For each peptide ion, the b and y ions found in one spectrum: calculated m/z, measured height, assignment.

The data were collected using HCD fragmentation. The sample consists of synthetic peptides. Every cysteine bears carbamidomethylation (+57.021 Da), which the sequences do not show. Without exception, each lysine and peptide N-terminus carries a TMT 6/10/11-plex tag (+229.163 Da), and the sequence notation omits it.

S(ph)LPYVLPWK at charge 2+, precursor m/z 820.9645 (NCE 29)
376.276 6 y1
397.169 11 b1
510.253 5 b2
562.355 1 y2
659.408 33 y3
770.369 2 b4
772.492 100 y4
869.437 7 b5
871.560 3 y5
982.521 11 b6
1131.676 19 y7
1244.760 4 y8

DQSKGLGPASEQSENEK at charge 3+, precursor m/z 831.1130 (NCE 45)
345.197 100 b1
376.276 83 y1
459.276 17 b4^2
473.256 35 b2
487.787 41 b5^2
505.318 30 y2
544.329 26 b6^2
560.288 22 b3
572.840 47 b7^2
619.361 32 y3
621.366 8 b8^2
656.885 16 b9^2
700.401 11 b10^2
748.404 12 y4
764.922 10 b11^2
828.951 3 b12^2
835.436 20 y5
917.546 7 b4
963.494 6 y6
974.567 16 b5
1087.651 6 b6
1092.537 5 y7
1144.673 7 b7
1179.569 6 y8
1404.680 3 y11

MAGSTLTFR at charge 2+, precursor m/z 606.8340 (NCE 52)
175.119 100 y1
322.187 18 y2
361.211 65 b1
423.235 5 y3
432.248 35 b2
489.269 41 b3
536.319 3 y4
576.301 45 b4
677.349 15 b5
790.433 2 b6
852.457 2 y8

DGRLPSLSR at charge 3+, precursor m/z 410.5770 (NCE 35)
175.119 45 y1
262.151 11 y2
279.664 79 b3^2
280.164 46 y5^2
336.206 7 b4^2
336.706 3 y6^2
345.197 38 b1
375.235 15 y3
384.732 2 b5^2
402.219 16 b2
414.756 8 y7^2
428.248 29 b6^2
443.267 93 y8^2
462.267 47 y4
484.790 9 b7^2
528.306 12 b8^2
558.320 2 b3
559.320 100 y5
672.404 21 y6
855.489 2 b6

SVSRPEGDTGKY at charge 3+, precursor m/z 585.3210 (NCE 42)
182.081 4 y1
317.202 40 b1
330.206 18 b4^2
416.271 60 b2
443.253 20 b6^2
503.303 36 b3
529.277 100 b8^2
539.339 18 y2
548.280 9 y8^2
579.801 6 b9^2
596.361 57 y3
608.312 9 b10^2
659.404 9 b4
669.846 7 y10^2
697.408 82 y4
719.380 12 y11^2
812.435 20 y5
869.457 53 y6
885.499 9 b6
998.499 19 y7
1057.548 20 b8
1095.552 47 y8
1215.617 16 b10

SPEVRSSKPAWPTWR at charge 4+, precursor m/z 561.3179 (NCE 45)
175.119 100 y1
280.153 2 y4^2
317.202 53 b1
361.198 10 y2
399.737 6 b5^2
414.255 2 b2
443.935 7 b8^3
462.246 10 y3
476.285 3 b9^3
499.965 18 b10^3
543.298 83 b3
559.299 48 y4
561.991 8 b11^3
567.325 13 y12^3
594.342 5 b12^3
628.024 2 b13^3
635.867 7 y8^2
642.366 14 b4
642.690 2 y14^3
665.398 3 b8^2
679.383 5 y9^2
690.051 5 b14^3
722.899 14 y10^2
745.378 12 y5
749.443 11 b10^2
816.415 10 y6
842.483 5 b11^2
913.468 41 y7
963.531 4 y14^2
972.531 7 b7

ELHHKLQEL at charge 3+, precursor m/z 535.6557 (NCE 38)
132.102 8 y1
261.145 2 y2
305.182 6 b3^2
359.213 32 b1
373.711 32 b4^2
389.203 3 y3
472.297 58 b2
498.806 20 y6^2
502.287 6 y4
552.340 54 b5^2
567.335 6 y7^2
608.882 17 b6^2
609.356 100 b3
623.877 2 y8^2
672.911 5 b7^2
737.433 3 b8^2
746.415 9 b4
859.545 20 y5
996.604 6 y6

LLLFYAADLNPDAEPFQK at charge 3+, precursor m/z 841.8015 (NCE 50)
343.254 80 b1
376.276 33 y1
456.338 100 b2
504.334 22 y2
569.422 95 b3
651.403 13 y3
716.491 65 b4
748.456 18 y4
879.554 14 b5
950.591 4 b6
1021.628 1 b7
1136.655 5 b8

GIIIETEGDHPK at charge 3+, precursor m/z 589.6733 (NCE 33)
237.168 4 y2^2
287.192 2 b1
305.697 16 y3^2
363.211 2 y4^2
376.276 11 y1
391.722 8 y5^2
400.276 8 b2
456.243 2 y6^2
473.328 100 y2
506.767 5 y7^2
513.360 17 b3
610.387 5 y3
626.444 13 b4
647.846 8 b10^2
725.414 1 y4
755.486 12 b5
782.436 3 y5
856.534 3 b6
985.577 3 b7
1012.526 1 y7
1042.598 1 b8
1157.625 13 b9

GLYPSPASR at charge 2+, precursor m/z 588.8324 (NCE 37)
175.119 44 y1
262.151 6 y2
287.192 34 b1
333.188 2 y3
400.276 65 b2
430.241 17 y4
517.273 6 y5
563.339 100 b3
614.326 59 y6
660.392 5 b4
747.424 54 b5
777.389 24 y7
844.477 1 b6
890.473 11 y8
915.514 10 b7